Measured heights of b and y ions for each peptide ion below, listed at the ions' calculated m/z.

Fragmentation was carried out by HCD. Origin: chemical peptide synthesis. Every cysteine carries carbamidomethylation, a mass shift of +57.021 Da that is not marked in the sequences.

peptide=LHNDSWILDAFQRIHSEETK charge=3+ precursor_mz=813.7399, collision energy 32
147.11 180 y1
248.16 240 y2
251.15 999 b2
365.19 130 b3
480.22 80 b4
593.28 250 y5
673.35 270 y11++
730.34 150 y6
730.86 100 y12++
787.40 150 y13++
798.90 80 b13++
843.94 70 y14++
866.42 80 b7
936.98 70 y15++
980.50 220 y16++
1032.01 60 b17++
1038.01 250 y17++
1095.03 969 y18++
1096.53 60 b18++
1127.58 50 y9
1274.65 80 y10
1345.69 100 y11
1460.71 80 y12
1573.80 80 y13

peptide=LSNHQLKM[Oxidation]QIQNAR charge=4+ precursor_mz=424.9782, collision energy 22
175.12 30 y1
201.12 40 b2
226.62 20 b4++
244.63 20 y4++
246.16 40 y2
301.17 10 y5++
360.20 370 y3
366.19 30 b9+++
403.89 40 b10+++
446.57 30 b11+++
452.23 10 b4
461.58 50 y11+++
488.26 529 y4
499.60 160 y12+++
502.77 30 y8++
508.26 20 b13+++
528.61 999 y13+++
548.78 350 b9++
559.31 40 y9++
580.28 30 b5
601.34 20 y5
605.32 150 b10++
623.34 40 y10++
669.35 20 b11++
691.87 20 y11++
693.37 20 b6

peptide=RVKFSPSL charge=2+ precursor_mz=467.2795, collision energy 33
132.10 200 y1
219.13 170 y2
256.18 80 b2
309.69 100 b5++
316.19 679 y3
358.22 390 b6++
384.27 160 b3
401.73 430 b7++
403.22 110 y4
531.34 210 b4
618.37 999 b5
678.38 30 y6
777.45 20 y7
802.46 130 b7

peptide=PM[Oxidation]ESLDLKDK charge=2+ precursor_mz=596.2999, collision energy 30
147.11 340 y1
245.10 979 b2
262.14 749 y2
374.14 320 b3
390.23 210 y3
461.17 140 b4
503.32 669 y4
523.25 480 b9++
547.77 380 y9++
574.25 80 b5
618.35 230 y5
689.28 559 b6
731.43 170 y6
802.37 120 b7
818.46 400 y7
930.46 150 b8
947.50 999 y8
1045.49 130 b9
1094.54 460 y9

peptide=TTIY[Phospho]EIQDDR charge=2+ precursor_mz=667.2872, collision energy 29
175.12 90 y1
203.10 240 b2
290.15 240 y2
316.19 20 b3
405.17 210 y3
533.23 330 y4
559.22 60 b4
566.24 609 y8++
616.76 120 y9++
646.32 240 y5
688.26 50 b5
775.36 330 y6
801.34 20 b6
1018.39 999 y7
1131.47 410 y8
1232.52 40 y9

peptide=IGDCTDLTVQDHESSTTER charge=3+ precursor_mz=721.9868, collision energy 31
171.11 270 b2
175.12 260 y1
286.14 320 b3
473.71 200 y8++
593.29 90 y5
595.26 240 y10++
644.79 420 y11++
680.32 440 y6
695.32 699 y12++
751.86 639 y13++
809.36 979 y7
859.90 619 y15++
939.91 290 y16++
946.42 500 y8
997.42 290 y17++
1025.93 999 y18++
1061.45 450 y9
1189.51 559 y10
1288.58 260 y11
1389.62 240 y12

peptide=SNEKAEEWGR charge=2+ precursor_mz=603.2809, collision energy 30
175.12 40 y1
202.08 320 b2
232.14 90 y2
331.12 160 b3
418.22 210 y3
438.22 200 y7++
459.22 40 b4
502.74 170 y8++
530.26 110 b5
547.26 180 y4
559.76 120 y9++
659.30 50 b6
676.30 400 y5
747.34 999 y6
788.34 40 b7
875.44 340 y7
974.42 20 b8
1004.48 170 y8
1031.44 10 b9

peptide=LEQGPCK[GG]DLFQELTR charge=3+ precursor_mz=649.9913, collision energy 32
175.12 360 y1
243.13 509 b2
276.17 240 y2
371.19 90 b3
389.25 360 y3
397.21 70 y6++
428.21 60 b4
518.29 639 y4
646.35 939 y5
712.35 100 y10++
760.88 559 y11++
789.39 490 y12++
793.42 999 y6
906.50 310 y7
917.94 130 y14++
1021.53 470 y8
1042.46 80 b8
1263.67 170 y9

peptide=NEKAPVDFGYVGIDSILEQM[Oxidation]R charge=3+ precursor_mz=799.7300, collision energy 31
175.12 250 y1
244.09 170 b2
322.15 130 y2
372.19 90 b3
377.69 30 b7++
443.22 330 b4
450.21 330 y3
451.22 100 b8++
479.74 320 b9++
504.24 30 y8++
540.28 30 b5
561.27 230 b10++
579.26 639 y4
610.80 70 b11++
692.34 999 y5
720.36 40 y12++
753.37 30 b14++
754.37 230 b7
796.88 20 b15++
805.42 200 y6
853.43 20 b16++
892.46 430 y7
901.44 110 b8
958.46 989 b9
1007.48 739 y8
1038.52 20 b19++
1077.55 80 y19++
1120.57 170 y9
1121.53 509 b10
1177.59 839 y10
1220.59 120 b11
1276.66 160 y11
1277.62 270 b12